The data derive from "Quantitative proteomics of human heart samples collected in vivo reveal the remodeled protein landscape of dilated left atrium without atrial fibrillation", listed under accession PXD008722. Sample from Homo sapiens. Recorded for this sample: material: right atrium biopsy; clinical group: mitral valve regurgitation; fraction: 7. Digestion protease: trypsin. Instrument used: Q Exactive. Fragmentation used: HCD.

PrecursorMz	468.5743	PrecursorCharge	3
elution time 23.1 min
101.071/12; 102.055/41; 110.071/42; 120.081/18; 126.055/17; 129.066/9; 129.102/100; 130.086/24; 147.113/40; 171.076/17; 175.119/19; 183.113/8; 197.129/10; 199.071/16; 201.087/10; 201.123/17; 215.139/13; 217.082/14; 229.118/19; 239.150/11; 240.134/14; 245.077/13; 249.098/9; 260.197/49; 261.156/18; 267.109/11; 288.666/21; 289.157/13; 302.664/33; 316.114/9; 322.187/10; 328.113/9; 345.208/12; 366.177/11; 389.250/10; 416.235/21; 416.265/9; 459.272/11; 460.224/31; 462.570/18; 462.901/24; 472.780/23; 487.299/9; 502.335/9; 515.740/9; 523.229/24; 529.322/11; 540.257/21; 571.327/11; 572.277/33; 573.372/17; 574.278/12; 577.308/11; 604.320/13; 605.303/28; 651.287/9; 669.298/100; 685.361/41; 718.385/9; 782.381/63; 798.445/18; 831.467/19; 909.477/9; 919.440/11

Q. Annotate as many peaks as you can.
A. 175.119: y1+ | 322.187: y2+ | 540.257: y3+ | 669.298: y4+ | 782.381: y5+ | 919.440: y6+ | 460.224: y6++ | 574.278: y8++ | 523.229: y3-NH3+ | 651.287: y4-H2O+ | 515.740: y7-H2O++ | 239.150: b2-H2O+ | 240.134: b2-NH3+ | 120.081: b2-H2O++ | 604.320: b5-H2O+ | 605.303: b5-NH3+ | 302.664: b5-H2O++ | 718.385: b6-NH3+ | 101.071: a1+ | 462.570: precursor-H2O+++ | 462.901: precursor-NH3+++ | 201.123: internal VE-CO | 229.118: internal VE | 249.098: internal EH-H2O | 267.109: internal EH | 366.177: internal VEH | 102.055: immonium E | 110.071: immonium H

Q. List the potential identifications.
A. QKVEHIEW[Dioxidation]FR
Match probability: 0.90

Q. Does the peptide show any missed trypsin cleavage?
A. The sequence shows 1: after K2.

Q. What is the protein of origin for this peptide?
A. Small ribosomal subunit protein mS31 (MRPS31, Q92665), residues 368 to 377.

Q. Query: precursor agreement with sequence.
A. Against the calculated m/z of 468.5737, the error is +1.2 ppm.

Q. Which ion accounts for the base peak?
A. The ion observed at m/z 669.298 is y4+. It represents the last 4 residues (EWFR), charge 1+.